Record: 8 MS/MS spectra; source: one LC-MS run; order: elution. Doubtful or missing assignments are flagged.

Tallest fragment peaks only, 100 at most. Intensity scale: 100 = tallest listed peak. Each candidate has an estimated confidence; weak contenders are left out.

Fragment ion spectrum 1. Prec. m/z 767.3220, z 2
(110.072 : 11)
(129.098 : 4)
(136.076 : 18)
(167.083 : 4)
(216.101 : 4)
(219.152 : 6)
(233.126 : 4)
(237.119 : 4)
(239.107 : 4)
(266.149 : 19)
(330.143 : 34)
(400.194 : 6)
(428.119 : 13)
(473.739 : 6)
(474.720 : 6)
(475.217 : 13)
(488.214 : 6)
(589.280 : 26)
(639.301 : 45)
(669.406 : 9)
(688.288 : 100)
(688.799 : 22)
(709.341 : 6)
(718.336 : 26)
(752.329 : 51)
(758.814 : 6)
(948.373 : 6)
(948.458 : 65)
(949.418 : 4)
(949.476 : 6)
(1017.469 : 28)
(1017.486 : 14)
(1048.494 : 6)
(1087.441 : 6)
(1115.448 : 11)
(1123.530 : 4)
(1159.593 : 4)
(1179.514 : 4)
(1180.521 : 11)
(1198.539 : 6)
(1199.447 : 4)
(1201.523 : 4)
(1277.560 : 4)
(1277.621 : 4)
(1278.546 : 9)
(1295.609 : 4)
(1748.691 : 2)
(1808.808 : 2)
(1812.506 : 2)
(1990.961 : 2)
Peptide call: SAPYS(ph)PVYNGEGGR - very strong
Precursor error: -0.2 ppm
Peak annotations: imm. Y 136.076, y4-H2O 400.194, internal PYS(ph) 428.119, y5 475.217, b5-H3PO4 488.214, y6 589.280, y12-H3PO4(2+) 639.301, y12(2+) 688.288, precursor-H3PO4(2+) 718.336, y7 752.329, precursor-NH3(2+) 758.814, y9 948.458, y10-H3PO4 1017.469, y10 1115.448, y11-H3PO4 1180.521

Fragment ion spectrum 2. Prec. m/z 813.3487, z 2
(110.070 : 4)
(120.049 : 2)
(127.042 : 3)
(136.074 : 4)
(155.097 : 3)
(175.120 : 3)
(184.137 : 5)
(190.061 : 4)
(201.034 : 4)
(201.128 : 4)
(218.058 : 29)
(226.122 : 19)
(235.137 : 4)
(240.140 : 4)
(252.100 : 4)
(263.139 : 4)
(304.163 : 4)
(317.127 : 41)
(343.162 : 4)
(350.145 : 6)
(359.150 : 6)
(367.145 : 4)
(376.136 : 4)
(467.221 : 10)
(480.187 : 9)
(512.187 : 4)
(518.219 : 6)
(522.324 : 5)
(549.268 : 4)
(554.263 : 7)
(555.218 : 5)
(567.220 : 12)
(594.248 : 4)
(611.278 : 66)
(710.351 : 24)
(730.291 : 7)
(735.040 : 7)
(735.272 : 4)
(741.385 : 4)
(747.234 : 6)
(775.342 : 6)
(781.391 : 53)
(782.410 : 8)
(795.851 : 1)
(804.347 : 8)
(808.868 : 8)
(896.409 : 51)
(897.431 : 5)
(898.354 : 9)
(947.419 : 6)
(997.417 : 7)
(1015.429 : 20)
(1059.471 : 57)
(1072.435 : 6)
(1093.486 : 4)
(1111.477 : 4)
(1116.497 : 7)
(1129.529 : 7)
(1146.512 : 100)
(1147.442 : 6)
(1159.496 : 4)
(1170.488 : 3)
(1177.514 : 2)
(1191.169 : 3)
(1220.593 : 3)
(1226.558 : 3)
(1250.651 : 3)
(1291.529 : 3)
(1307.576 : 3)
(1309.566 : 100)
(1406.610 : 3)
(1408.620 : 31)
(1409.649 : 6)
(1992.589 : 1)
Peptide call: GC(cam)VYSYDAVGSYER - very strong
Precursor error: +0.0 ppm
Peak annotations: imm. Y 136.074, y1 175.120, a2 190.061, b2 218.058, internal VY 263.139, y2 304.163, b3 317.127, internal DAVG 343.162, y3 467.221, b4 480.187, y4 554.263, b5 567.220, y5-NH3 594.248, y5 611.278, y6 710.351, b6 730.291, y7 781.391, precursor-H2O(2+) 804.347, y8 896.409, b8-H2O 898.354, b9-H2O 997.417, b9 1015.429, y9 1059.471, b10 1072.435, y10 1146.512, y11 1309.566, y12 1408.620

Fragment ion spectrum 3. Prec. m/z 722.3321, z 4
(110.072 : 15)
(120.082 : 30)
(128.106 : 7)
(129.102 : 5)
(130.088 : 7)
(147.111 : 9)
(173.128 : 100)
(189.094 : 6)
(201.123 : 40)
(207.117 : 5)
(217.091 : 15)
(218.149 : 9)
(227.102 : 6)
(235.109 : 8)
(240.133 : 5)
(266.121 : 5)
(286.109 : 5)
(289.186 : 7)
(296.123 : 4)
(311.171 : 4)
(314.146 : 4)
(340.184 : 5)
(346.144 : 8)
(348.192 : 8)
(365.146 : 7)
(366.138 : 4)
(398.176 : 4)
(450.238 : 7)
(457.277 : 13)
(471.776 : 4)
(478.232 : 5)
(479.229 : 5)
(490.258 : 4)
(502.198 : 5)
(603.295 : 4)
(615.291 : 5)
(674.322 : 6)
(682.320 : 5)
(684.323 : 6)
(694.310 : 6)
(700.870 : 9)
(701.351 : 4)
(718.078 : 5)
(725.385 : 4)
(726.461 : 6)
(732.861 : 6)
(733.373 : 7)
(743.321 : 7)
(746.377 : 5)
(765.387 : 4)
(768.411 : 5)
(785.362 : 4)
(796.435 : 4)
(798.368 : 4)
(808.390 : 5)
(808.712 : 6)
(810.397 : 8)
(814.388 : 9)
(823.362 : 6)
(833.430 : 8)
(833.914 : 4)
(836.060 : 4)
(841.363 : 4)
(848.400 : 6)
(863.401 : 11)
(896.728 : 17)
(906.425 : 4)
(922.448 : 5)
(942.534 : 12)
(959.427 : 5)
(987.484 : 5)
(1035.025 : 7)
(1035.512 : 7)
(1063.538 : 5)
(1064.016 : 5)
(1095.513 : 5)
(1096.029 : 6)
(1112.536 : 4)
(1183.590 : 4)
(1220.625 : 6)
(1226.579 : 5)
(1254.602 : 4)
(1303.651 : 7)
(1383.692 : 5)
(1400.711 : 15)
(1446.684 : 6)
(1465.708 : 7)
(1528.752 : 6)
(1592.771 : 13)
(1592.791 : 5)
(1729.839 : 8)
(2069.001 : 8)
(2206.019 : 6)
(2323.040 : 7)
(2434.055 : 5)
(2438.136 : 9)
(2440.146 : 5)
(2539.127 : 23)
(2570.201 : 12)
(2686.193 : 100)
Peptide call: TVFSESS(ph)PELHGAPM(ox)YDSERIPAAAK - weak; alternatively TVFS(ph)ESSPELHGAPM(ox)YDSERIPAAAK - very weak; alternatively TVFSES(ph)SPELHGAPM(ox)YDSERIPAAAK - very weak
Localization is not certain.
Peak annotations (first sequence): imm. H 110.072, imm. F 120.082, y1-H2O 129.102, y1-NH3 130.088, y1 147.111, a2 173.128, b2 201.123, y2 218.149, internal PE 227.102, internal FS 235.109, internal PAA 240.133, y3 289.186, internal PAAA 311.171, internal PEL 340.184, b3 348.192, y5 457.277, y9(2+) 471.776, precursor-NH3(4+) 718.078, y7 726.461, y13(2+) 732.861, y9 942.534, y11 1220.625, y13-CH4SO 1400.711, y13-H2O 1446.684, y15 1592.771, y16 1729.839, y19 2069.001, y21 2323.040, y22-H2O 2434.055, y23 2539.127, y24 2686.193

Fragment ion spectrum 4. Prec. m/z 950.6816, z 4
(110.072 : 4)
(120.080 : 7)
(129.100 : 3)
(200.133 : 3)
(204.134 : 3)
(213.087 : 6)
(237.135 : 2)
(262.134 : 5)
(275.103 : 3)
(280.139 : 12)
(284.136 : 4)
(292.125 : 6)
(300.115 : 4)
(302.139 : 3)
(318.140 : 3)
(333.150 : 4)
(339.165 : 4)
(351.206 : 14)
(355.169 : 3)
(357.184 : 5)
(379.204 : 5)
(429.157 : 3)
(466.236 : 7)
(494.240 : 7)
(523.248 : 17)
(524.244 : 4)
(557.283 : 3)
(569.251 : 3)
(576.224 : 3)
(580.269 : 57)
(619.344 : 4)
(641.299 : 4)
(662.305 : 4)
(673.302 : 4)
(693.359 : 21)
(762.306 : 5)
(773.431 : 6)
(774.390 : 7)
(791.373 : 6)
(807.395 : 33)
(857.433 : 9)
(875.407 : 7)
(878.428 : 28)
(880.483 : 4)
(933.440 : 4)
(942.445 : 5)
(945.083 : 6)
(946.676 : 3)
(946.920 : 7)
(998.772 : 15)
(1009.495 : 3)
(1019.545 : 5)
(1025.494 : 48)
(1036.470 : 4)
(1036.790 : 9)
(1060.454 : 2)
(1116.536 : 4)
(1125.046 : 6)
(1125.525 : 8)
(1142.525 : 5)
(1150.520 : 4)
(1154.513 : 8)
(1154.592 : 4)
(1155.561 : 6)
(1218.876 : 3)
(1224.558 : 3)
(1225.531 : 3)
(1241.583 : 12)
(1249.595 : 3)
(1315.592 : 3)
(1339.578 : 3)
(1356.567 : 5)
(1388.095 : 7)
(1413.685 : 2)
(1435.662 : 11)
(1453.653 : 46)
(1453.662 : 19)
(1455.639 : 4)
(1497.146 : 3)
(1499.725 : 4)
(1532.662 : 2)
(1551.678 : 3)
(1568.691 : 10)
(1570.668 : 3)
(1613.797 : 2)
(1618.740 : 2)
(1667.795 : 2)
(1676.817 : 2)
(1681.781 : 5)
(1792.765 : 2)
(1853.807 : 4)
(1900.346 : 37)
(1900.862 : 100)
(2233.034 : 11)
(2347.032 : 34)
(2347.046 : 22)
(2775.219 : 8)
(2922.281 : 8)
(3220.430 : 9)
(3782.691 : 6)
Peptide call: AAHVDS(ph)PKSPM(ox)KPEQQYQLDPDSEFANLGGDFGK - weak; alternatively AAHVDSPKS(ph)PM(ox)KPEQQYQLDPDSEFANLGGDFGK - very weak
Localization is not certain.
Peak annotations (first sequence): imm. H 110.072, imm. F 120.080, y2 204.134, internal DP 213.087, internal HV 237.135, y5(2+) 262.134, b3 280.139, y3 351.206, b4 379.204, y4 466.236, b5 494.240, y5 523.248, y6 580.269, b12(2+) 673.302, y7 693.359, y8 807.395, y9 878.428, y10 1025.494, b27(3+) 1036.470, b20-H3PO4(2+) 1125.046, b31(3+) 1150.520, y12-NH3 1224.558, y12 1241.583, y13-NH3 1339.578, b24(2+) 1388.095, y14-H2O 1435.662, y14 1453.662, b26(2+) 1497.146, y15-NH3 1551.678, y15 1568.691, b30-H3PO4(2+) 1618.740, y16 1681.781, precursor(2+) 1900.346, precursor(2+)+i 1900.862, b20 2347.046, b24 2775.219, b25 2922.281, b28 3220.430

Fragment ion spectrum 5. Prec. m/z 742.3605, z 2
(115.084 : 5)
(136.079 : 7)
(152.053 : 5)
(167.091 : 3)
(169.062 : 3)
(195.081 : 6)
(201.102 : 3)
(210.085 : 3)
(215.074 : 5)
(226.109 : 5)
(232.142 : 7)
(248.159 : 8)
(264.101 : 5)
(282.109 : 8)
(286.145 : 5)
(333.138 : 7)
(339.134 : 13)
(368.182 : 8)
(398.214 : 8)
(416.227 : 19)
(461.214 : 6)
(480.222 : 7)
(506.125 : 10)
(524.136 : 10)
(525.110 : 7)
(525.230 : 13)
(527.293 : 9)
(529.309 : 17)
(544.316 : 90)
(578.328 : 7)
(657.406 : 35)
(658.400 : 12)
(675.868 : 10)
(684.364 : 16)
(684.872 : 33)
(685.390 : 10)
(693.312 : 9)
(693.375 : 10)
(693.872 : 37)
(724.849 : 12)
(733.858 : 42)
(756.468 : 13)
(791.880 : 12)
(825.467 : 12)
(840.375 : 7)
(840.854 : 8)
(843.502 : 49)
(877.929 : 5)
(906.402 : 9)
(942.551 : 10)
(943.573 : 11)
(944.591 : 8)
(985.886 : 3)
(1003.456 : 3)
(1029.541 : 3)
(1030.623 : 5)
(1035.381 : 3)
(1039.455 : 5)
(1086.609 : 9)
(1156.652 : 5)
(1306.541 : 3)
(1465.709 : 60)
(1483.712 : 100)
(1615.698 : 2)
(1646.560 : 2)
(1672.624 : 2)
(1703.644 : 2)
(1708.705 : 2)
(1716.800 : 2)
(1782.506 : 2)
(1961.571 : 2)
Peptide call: ETS(ph)GSVSVLPSGRK - moderate; alternatively ET(ph)SGSVSVLPSGRK - very weak
Localization is not certain.
Peak annotations (first sequence): internal PSGR 398.214, b5-H2O 524.136, y5-NH3 527.293, y5 544.316, y12-H3PO4(2+) 578.328, y6 657.406, precursor-H3PO4(2+) 693.375, precursor-NH3(2+) 733.858, y7 756.468, y8 843.502, y9 942.551, y11 1086.609, precursor 1483.712

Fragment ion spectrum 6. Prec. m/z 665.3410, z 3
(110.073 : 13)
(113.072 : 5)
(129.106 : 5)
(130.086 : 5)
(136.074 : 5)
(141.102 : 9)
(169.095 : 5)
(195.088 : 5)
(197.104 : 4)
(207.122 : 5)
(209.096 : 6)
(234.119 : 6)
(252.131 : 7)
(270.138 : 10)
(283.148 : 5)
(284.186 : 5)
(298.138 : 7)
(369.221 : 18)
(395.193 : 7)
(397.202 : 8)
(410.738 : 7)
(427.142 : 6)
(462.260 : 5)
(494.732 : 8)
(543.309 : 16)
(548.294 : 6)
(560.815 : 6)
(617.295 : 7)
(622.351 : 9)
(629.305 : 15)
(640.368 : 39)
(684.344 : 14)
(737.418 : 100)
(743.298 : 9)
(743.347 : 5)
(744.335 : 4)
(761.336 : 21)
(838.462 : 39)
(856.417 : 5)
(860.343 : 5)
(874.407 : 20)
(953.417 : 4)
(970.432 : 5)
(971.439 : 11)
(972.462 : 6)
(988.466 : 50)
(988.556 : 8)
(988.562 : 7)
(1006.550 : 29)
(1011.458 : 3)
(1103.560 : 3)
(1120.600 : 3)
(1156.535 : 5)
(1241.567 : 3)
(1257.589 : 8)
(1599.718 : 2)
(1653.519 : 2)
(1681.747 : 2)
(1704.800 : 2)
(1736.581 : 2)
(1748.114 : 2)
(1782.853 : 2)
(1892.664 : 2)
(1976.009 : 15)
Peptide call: KEEADSTINPATPPPAEVK - strong
Precursor error: +0.4 ppm
Peak annotations: y1-NH3 130.086, internal PAE 298.138, y7(2+) 369.221, internal PPAE 395.193, y8-H2O(2+) 410.738, b9(2+) 494.732, y5 543.309, y6-H2O 622.351, b12(2+) 629.305, y6 640.368, y7 737.418, b7 761.336, y8 838.462, b8-H2O 856.417, b8 874.407, b9-H2O 970.432, b9-NH3 971.439, b9 988.466, y10-H2O 988.556, y10 1006.550, y11-NH3 1103.560, y11 1120.600, b11 1156.535, b12 1257.589

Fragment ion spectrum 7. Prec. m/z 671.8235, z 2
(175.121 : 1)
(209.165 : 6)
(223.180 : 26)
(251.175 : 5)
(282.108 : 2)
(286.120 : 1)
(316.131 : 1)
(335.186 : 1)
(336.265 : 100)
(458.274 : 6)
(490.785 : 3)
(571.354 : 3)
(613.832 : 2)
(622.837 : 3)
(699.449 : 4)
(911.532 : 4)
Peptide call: YTS(ph)PDKLPSVR - moderate; alternatively YT(ph)SPDKLPSVR - very weak
Localization is not certain.
Peak annotations (first sequence): y1 175.121, y4 458.274, y9-H3PO4(2+) 490.785, y5 571.354, precursor-H3PO4(2+) 622.837, y6 699.449, y8 911.532

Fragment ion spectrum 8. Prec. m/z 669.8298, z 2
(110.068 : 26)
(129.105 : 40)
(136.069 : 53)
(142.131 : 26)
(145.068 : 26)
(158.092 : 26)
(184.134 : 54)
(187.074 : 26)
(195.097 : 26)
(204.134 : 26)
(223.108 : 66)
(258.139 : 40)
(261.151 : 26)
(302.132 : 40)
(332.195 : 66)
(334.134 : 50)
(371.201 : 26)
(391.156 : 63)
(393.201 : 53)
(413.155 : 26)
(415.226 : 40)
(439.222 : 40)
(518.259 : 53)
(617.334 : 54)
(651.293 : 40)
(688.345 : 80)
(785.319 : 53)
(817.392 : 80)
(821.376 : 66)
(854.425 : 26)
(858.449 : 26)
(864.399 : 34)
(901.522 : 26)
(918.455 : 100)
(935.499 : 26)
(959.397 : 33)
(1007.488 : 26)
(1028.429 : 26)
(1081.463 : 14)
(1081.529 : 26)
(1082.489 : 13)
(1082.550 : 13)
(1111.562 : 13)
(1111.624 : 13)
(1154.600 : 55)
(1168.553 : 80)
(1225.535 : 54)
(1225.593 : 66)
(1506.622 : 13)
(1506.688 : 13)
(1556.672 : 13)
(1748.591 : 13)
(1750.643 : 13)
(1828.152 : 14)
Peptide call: LGSYTEAVADANK - very strong
Precursor error: -0.9 ppm
Peak annotations: y2 261.151, y3 332.195, y5 518.259, y6 617.334, b6 651.293, y8 817.392, y9 918.455, b10 1007.488, y10 1081.529, y11 1168.553, y12 1225.593

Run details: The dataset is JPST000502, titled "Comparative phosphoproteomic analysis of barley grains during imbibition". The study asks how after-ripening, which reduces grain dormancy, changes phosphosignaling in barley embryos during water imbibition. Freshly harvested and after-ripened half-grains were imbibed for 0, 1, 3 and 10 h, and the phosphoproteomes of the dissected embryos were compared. Embryos from imbibed half-grains were extracted in 8 M urea, digested with Lys-C and trypsin, and SDB-XC desalted. Phosphopeptides were enriched by HAMMOC titania tips and analysed by LC-MS/MS on a TripleTOF 5600. Sample conditions: organism: Hordeum vulgare; strain: Golden Promise; material: embryo; extract: phosphopeptide enrichment (HAMMOC, titania). Peptides were produced with trypsin as the protease. Acquisition instrument: TripleTOF 5600.